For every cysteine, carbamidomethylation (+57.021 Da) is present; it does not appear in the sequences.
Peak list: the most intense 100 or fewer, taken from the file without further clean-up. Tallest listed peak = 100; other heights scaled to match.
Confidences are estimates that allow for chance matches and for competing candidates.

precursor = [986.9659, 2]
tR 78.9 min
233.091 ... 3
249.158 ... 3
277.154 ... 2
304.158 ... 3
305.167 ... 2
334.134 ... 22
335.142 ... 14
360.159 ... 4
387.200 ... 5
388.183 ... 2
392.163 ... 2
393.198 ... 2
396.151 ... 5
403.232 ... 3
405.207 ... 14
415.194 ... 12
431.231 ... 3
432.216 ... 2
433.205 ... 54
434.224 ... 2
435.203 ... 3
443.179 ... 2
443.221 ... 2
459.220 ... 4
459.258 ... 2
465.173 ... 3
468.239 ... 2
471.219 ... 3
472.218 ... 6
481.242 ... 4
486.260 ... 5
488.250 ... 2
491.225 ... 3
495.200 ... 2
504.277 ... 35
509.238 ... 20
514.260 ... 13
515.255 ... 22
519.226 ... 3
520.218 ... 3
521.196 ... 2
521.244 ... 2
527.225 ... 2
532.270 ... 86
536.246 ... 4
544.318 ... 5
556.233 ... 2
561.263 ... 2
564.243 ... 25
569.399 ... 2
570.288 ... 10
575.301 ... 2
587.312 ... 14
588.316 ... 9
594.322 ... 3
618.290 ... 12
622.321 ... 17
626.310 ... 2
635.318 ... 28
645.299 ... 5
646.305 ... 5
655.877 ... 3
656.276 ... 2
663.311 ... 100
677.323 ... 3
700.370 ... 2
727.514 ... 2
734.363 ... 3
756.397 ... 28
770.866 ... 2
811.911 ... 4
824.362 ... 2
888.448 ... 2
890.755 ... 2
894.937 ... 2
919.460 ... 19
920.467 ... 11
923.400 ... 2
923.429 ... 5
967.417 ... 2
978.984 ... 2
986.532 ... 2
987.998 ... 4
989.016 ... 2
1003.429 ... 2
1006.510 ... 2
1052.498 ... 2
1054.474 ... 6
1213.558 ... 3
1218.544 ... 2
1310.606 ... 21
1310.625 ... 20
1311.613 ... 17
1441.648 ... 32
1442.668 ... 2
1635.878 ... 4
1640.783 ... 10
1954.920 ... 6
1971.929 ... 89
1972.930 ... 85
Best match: EGFVVMPYMYPDLNAAR 0.99
Matched intensity: 55%
Backbone bonds with an ion: 10 of 16
Precursor neutral mass: 1971.917 Da
Fragment ions: b(3) = 334.13; int(MPY) = 392.16; int(GFVV) = 403.23; b(4)-H2O = 415.19; y(4) = 431.23; b(4) = 433.21; a(5) = 504.28; b(5)-H2O = 514.26; b(5) = 532.27; y(5) = 544.32; a(6) = 635.32; b(6)-H2O = 645.30; b(6) = 663.31; y(7) = 756.40; y(13)++ = 770.87; y(8) = 919.46; y(8) M+1 = 920.47; b(8) = 923.43; b(9) = 1054.47; y(10) = 1213.56; y(11) = 1310.63; y(12) = 1441.65; p = 1972.93

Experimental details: Enzymatic digestion was performed using trypsin.